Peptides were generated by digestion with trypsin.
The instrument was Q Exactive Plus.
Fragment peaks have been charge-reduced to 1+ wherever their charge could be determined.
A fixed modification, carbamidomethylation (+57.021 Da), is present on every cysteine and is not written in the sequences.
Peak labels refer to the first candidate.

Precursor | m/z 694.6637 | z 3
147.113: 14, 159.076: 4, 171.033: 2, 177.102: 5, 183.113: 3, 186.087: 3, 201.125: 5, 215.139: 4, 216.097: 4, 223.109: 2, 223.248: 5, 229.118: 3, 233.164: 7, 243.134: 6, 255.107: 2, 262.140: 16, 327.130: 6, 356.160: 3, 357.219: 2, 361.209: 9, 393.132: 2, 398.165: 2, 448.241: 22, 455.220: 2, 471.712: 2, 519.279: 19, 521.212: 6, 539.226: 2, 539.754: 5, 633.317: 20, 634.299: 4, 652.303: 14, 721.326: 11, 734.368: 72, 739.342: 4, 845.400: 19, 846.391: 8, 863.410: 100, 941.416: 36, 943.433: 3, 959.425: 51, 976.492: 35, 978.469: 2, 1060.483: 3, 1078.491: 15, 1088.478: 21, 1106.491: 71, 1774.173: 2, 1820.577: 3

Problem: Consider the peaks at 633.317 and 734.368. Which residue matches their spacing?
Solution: The gap equals 101.051 and corresponds to threonine (T), which has a residue mass of 101.048.

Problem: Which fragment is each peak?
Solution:
| m/z | ion |
|---|---|
| 147.11 | y1 |
| 159.08 | a2 |
| 183.11 | int. LS-H2O |
| 186.09 | int. NA |
| 201.13 | int. LS |
| 215.14 | int. IE-CO |
| 216.10 | int. SQ |
| 243.13 | int. IE |
| 262.14 | y2 |
| 361.21 | y3 |
| 448.24 | y4 |
| 519.28 | y5 |
| 521.21 | b5-H2O |
| 539.23 | b5 |
| 633.32 | y6 |
| 634.30 | b6-H2O |
| 652.30 | b6 |
| 721.33 | b7-H2O |
| 734.37 | y7 |
| 739.34 | b7 |
| 845.40 | y8-H2O |
| 846.39 | y8-NH3 |
| 863.41 | y8 |
| 941.42 | b9-H2O |
| 959.43 | b9 |
| 976.49 | y9 |
| 1078.49 | a10 |
| 1088.48 | b10-H2O |
| 1106.49 | b10 |

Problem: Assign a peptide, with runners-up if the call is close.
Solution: EGSQHLSYGFIETNASVDK
Certainty: 0.99

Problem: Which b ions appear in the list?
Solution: b5, b6, b7, b9 and b10.